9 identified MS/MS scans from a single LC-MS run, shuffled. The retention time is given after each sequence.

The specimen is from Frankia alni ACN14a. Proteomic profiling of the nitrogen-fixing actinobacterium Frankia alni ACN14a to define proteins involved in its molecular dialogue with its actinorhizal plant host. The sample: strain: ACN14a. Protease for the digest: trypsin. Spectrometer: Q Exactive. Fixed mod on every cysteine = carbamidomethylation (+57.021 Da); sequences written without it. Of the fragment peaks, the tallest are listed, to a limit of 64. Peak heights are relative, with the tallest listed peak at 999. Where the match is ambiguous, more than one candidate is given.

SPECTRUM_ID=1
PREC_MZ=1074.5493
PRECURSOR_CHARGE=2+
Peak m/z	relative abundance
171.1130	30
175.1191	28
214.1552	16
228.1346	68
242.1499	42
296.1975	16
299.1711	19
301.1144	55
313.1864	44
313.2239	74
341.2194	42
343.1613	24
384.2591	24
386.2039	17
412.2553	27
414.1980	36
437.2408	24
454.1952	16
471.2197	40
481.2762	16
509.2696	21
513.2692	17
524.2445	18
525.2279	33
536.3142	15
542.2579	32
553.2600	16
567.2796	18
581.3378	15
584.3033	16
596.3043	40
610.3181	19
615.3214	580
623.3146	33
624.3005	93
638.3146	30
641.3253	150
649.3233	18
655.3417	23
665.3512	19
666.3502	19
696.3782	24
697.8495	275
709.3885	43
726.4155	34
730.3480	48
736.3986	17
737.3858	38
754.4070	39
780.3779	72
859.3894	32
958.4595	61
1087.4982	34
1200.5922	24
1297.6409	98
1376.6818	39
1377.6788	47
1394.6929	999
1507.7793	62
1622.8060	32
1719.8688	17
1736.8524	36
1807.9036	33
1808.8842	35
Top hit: VAGIANDIPPLEVEDPSGQAR
P(correct): 0.99
Other candidates: none close
Annotation: b2+ at 171.11, y1+ at 175.12, b3+ at 228.13, internal AGI at 242.15, internal IAN at 299.17, internal AND at 301.11, internal AGIA at 313.19, a4+ at 313.22, b4+ at 341.22, internal NDI at 343.16, a5+ at 384.26, b5+ at 412.26, internal IAND at 414.20, internal PPLE at 437.24, b6-NH3+ at 509.27, y6+ at 615.32, b7-H2O+ at 623.31, b7-NH3+ at 624.30, b7+ at 641.33, y12++ at 649.32, internal PPLEVE at 665.35, y13++ at 697.85, a8+ at 726.42, y7+ at 730.35, b8-H2O+ at 736.40, b8-NH3+ at 737.39, b8+ at 754.41, y8+ at 859.39, y9+ at 958.46, y10+ at 1087.50, y11+ at 1200.59, y12+ at 1297.64, y13-H2O+ at 1376.68, y13-H2O+ iso1 at 1377.68, y13+ at 1394.69, y14+ at 1507.78, y15+ at 1622.81, y16+ at 1736.85
Retention time: 53.3 min

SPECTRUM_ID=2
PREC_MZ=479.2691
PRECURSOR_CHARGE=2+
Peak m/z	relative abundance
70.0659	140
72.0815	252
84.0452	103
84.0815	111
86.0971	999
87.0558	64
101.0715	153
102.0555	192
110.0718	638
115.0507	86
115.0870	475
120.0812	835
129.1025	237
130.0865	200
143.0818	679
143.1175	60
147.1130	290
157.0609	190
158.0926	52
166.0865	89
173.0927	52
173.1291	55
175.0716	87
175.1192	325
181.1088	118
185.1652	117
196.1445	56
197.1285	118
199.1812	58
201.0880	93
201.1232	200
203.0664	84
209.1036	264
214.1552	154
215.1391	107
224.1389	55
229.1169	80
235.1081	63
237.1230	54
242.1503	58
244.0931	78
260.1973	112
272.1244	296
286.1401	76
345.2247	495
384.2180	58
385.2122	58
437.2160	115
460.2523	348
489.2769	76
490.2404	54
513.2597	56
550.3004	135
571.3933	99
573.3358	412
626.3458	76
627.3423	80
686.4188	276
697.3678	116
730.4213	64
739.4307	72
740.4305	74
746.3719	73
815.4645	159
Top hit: AAELLDGLR
P(correct): 0.90
Other candidates: none close
Annotation: imm(E-H2O) at 84.05, imm(L/I) at 86.10, imm(E) at 102.06, a2+ at 115.09, b2+ at 143.08, y1-NH3+ at 158.09, y1+ at 175.12, b3+ at 272.12, internal LDG at 286.14, y3+ at 345.22, b4+ at 385.21, y4+ at 460.25, y5+ at 573.34, y6+ at 686.42, y7+ at 815.46
Retention time: 43.8 min

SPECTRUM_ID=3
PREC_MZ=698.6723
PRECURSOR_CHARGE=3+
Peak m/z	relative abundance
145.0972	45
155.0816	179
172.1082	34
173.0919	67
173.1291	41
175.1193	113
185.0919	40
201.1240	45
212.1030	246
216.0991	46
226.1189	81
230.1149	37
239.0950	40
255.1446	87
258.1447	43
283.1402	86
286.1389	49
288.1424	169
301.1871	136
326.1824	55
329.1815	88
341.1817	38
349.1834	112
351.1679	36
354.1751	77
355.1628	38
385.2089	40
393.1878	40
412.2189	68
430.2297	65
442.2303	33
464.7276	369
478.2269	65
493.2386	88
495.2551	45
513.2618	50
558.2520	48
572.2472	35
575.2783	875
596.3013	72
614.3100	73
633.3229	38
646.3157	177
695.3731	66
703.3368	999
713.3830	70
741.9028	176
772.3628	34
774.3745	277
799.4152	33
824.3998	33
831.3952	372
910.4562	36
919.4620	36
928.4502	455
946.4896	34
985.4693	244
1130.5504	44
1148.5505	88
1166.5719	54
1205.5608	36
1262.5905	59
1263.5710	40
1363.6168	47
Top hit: ATGVTTTVTGGYGPGAGAPESSR
P(correct): 0.99
Other candidates: none close
Annotation: a2+ at 145.10, b2-H2O+ at 155.08, b2+ at 173.09, internal VT-CO at 173.13, y1+ at 175.12, internal VT at 201.12, b3-H2O+ at 212.10, internal TGG at 216.10, internal PGA at 226.12, b3+ at 230.11, internal TGV at 258.14, internal GPGA at 283.14, y5++ at 288.14, a4+ at 301.19, b4+ at 329.18, y3+ at 349.18, internal PGAGA at 354.18, internal GAPE at 355.16, b5-H2O+ at 412.22, b5+ at 430.23, y10++ at 464.73, y4+ at 478.23, y11++ at 493.24, b6-H2O+ at 513.26, y5-NH3+ at 558.25, y5+ at 575.28, b7-H2O+ at 614.31, y6+ at 646.32, y7+ at 703.34, b8-H2O+ at 713.38, y8+ at 774.37, y9+ at 831.40, y10+ at 928.45, b11+ at 946.49, y11+ at 985.47, b13+ at 1166.57, y13+ at 1205.56, y15+ at 1363.62
Retention time: 33.0 min

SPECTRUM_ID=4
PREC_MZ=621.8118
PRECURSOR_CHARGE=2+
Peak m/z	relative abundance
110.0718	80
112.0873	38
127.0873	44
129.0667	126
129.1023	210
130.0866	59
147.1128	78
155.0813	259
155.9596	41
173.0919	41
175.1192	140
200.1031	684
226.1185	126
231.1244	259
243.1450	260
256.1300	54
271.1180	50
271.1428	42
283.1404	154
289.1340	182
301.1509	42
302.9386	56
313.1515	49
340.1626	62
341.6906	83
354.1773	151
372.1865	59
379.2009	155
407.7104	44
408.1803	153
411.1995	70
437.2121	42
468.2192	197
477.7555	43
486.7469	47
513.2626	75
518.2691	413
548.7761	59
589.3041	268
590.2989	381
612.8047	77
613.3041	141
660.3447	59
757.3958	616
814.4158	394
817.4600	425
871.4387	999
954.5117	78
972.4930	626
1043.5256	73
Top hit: AGAATGGPAAGGAGTR
P(correct): 0.99
Other candidates: none close
Annotation: imm(R-NH3) at 112.09, internal GP-CO at 127.09, b2+ at 129.07, internal GP at 155.08, internal AT at 173.09, y1+ at 175.12, b3+ at 200.10, internal GPA at 226.12, a4+ at 243.15, b4+ at 271.14, internal GGPA at 283.14, internal GAAT at 301.15, internal TGGP at 313.15, b5-H2O+ at 354.18, b5+ at 372.19, y9++ at 379.20, y10++ at 407.71, b6-H2O+ at 411.20, b7-H2O+ at 468.22, y12++ at 486.75, y13-H2O++ at 513.26, y6+ at 518.27, y14-H2O++ at 548.78, y7+ at 589.30, prec-H2O++ at 612.80, prec-NH3++ at 613.30, y8+ at 660.34, y9+ at 757.40, y10+ at 814.42, y11+ at 871.44, y12+ at 972.49, y13+ at 1043.53
Retention time: 11.2 min

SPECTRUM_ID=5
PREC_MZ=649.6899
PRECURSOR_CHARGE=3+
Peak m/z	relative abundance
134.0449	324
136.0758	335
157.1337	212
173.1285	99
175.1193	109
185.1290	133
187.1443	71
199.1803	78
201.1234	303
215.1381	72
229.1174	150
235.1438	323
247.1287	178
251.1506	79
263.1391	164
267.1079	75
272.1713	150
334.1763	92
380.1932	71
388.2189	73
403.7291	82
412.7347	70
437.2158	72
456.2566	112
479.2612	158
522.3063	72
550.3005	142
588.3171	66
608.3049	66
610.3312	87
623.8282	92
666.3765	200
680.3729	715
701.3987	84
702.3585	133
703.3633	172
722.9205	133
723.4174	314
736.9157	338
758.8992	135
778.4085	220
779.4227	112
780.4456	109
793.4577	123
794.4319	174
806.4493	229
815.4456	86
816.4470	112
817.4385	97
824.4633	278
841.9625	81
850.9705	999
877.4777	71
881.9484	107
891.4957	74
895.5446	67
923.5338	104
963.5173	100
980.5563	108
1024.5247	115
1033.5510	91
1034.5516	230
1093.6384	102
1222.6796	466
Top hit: IADRPGLTVGLEHLLDLD
P(correct): 0.99
Other candidates: none close
Annotation: y1+ at 134.04, a2+ at 157.13, internal TV-CO at 173.13, b2+ at 185.13, internal LT-CO at 187.14, internal TV at 201.12, internal LT at 215.14, y2-H2O+ at 229.12, y2+ at 247.13, internal HL at 251.15, internal EH at 267.11, internal LEH at 380.19, b8-H2O++ at 403.73, b8++ at 412.73, internal GLEH at 437.22, b4+ at 456.26, internal HLLD at 479.26, y16+++ at 588.32, b6+ at 610.33, b13++ at 680.37, b7+ at 723.42, b14++ at 736.92, b15++ at 793.46, b8-H2O+ at 806.45, y15-H2O++ at 815.45, b8+ at 824.46, b16-H2O++ at 841.96, b16++ at 850.97, b9+ at 923.53, b10+ at 980.56, y9+ at 1024.52, b11+ at 1093.64, b12+ at 1222.68
Retention time: 57.8 min

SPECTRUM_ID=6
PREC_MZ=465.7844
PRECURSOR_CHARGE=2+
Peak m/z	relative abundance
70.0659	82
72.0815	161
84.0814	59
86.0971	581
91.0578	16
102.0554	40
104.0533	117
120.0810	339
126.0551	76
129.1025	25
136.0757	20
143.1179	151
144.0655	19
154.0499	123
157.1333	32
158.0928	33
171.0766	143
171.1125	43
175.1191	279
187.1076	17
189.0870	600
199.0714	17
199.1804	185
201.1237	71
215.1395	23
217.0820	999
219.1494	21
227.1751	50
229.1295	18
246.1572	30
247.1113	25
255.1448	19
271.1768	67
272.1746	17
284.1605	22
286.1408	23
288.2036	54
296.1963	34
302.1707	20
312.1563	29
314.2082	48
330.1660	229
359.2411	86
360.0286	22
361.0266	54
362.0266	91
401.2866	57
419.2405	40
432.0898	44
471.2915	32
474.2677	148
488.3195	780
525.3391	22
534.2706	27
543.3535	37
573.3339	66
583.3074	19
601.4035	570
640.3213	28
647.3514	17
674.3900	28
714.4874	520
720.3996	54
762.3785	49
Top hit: SELISLIR
P(correct): 0.99
Other candidates: none close
Annotation: imm(L/I) at 86.10, imm(E) at 102.06, y1-NH3+ at 158.09, y1+ at 175.12, a2+ at 189.09, b2-H2O+ at 199.07, internal LI-CO at 199.18, internal IS at 201.12, b2+ at 217.08, internal LI at 227.18, y2-NH3+ at 271.18, y2+ at 288.20, internal LIS-H2O at 296.20, a3+ at 302.17, b3-H2O+ at 312.16, internal LIS at 314.21, b3+ at 330.17, y3+ at 401.29, y4-NH3+ at 471.29, y4+ at 488.32, y5+ at 601.40, y6+ at 714.49
Likely interfering peptide: KTVTIMFVDIAR (3+, m/z 465.27): y2+ at 246.16, y3+ at 359.24, y4+ at 474.27, b5+ at 543.35, y5+ at 573.33, b6+ at 674.39, y6+ at 720.40
Retention time: 49.7 min

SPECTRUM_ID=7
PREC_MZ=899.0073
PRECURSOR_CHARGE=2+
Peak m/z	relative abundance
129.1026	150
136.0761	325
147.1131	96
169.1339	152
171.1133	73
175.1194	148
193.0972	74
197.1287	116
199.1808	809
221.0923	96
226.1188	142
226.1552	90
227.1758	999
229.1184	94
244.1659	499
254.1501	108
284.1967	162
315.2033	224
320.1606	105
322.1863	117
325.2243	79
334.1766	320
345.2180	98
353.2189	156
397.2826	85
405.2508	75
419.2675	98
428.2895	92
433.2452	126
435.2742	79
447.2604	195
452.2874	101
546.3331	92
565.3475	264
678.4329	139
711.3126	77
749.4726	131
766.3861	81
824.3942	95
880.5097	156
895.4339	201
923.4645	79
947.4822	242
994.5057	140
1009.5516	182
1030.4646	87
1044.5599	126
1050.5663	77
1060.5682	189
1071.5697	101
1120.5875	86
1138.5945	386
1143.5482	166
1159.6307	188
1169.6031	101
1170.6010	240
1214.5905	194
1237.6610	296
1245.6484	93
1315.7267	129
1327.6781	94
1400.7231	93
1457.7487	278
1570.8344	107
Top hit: ILIGYVEEMALHLAPK
P(correct): 0.99
Other candidates: none close
Annotation: y1-H2O+ at 129.10, imm(Y) at 136.08, y1+ at 147.11, internal IG at 171.11, internal GY-CO at 193.10, a2+ at 199.18, internal GY at 221.09, y2-H2O+ at 226.16, b2+ at 227.18, internal VE at 229.12, y2+ at 244.17, internal LIG at 284.20, y3+ at 315.20, internal GYV at 320.16, internal ALH at 322.19, internal IGY at 334.18, b4+ at 397.28, y4+ at 428.29, internal IGYV at 433.25, internal ALHL at 435.27, internal LIGY at 447.26, y5+ at 565.35, y6+ at 678.43, y7+ at 749.47, y8+ at 880.51, y9+ at 1009.55, y10-H2O+ at 1120.59, y10+ at 1138.59, y11+ at 1237.66, y12+ at 1400.72, y13+ at 1457.75, y14+ at 1570.83
Retention time: 58.2 min

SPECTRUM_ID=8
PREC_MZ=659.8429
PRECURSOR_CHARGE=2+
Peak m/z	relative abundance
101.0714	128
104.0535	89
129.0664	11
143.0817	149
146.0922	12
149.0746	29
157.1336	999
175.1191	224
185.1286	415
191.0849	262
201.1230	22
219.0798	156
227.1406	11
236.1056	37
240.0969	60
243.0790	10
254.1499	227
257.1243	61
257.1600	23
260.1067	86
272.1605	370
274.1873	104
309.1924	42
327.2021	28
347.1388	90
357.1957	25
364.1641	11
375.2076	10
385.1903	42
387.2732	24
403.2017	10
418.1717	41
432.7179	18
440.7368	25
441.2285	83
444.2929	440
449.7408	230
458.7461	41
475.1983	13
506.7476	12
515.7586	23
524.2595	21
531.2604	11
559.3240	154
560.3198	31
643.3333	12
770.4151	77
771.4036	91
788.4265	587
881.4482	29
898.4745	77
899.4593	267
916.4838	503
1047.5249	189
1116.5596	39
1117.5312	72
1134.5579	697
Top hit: AISMQQTDGLVR
P(correct): 0.99
Other candidates: none close
Annotation: imm(Q) at 101.07, imm(M) at 104.05, a2+ at 157.13, y1+ at 175.12, b2+ at 185.13, internal SM-CO at 191.08, internal IS at 201.12, internal SM at 219.08, b3-H2O+ at 254.15, internal QQ at 257.12, y2-NH3+ at 257.16, internal MQ at 260.11, b3+ at 272.16, y2+ at 274.19, internal SMQ at 347.14, a4+ at 375.21, b4-H2O+ at 385.19, y3+ at 387.27, b4+ at 403.20, y4+ at 444.29, y8-H2O++ at 449.74, y8++ at 458.75, internal SMQQ at 475.20, y9-NH3++ at 515.76, b5+ at 531.26, y5+ at 559.32, y7-H2O+ at 770.42, y7-NH3+ at 771.40, y7+ at 788.43, y8-H2O+ at 898.47, y8-NH3+ at 899.46, y8+ at 916.48, y9+ at 1047.52, y10-NH3+ at 1117.53, y10+ at 1134.56
Retention time: 36.7 min

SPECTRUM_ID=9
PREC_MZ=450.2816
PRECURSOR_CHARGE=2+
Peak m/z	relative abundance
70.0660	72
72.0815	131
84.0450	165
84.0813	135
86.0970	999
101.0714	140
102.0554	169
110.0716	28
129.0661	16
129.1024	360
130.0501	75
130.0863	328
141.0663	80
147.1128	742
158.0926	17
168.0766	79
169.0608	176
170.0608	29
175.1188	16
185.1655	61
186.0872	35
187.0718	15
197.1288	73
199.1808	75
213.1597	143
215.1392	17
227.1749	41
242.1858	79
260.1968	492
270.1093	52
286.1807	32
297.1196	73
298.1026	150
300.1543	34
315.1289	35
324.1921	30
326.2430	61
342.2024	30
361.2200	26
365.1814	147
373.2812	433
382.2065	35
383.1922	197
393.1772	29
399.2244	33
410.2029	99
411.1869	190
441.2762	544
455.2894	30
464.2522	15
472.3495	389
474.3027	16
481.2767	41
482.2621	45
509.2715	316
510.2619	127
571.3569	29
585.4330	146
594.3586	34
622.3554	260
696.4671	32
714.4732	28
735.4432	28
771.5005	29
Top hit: QGEIVLLK
P(correct): 0.99
Other candidates: none close
Annotation: imm(V) at 72.08, imm(E-H2O) at 84.05, imm(K-NH3) at 84.08, imm(L/I) at 86.10, a1+ at 101.07, imm(E) at 102.06, y1-H2O+ at 129.10, y1-NH3+ at 130.09, y1+ at 147.11, a2+ at 158.09, b2-H2O+ at 168.08, b2-NH3+ at 169.06, internal IV-CO at 185.17, b2+ at 186.09, internal GE at 187.07, internal LL-CO at 199.18, internal IV at 213.16, internal LL at 227.17, y2-H2O+ at 242.19, y2+ at 260.20, b3-H2O+ at 297.12, b3-NH3+ at 298.10, internal GEI at 300.15, b3+ at 315.13, internal EIV-H2O at 324.19, internal IVL at 326.24, internal EIV at 342.20, y3+ at 373.28, internal GEIV at 399.22, b4-H2O+ at 410.20, b4-NH3+ at 411.19, prec-H2O++ at 441.28, internal EIVL at 455.29, y4+ at 472.35, b5-H2O+ at 509.27, y5+ at 585.43, b6-H2O+ at 622.36, y6-H2O+ at 696.47, y6+ at 714.47, b7-H2O+ at 735.44, y7+ at 771.50
Retention time: 40.1 min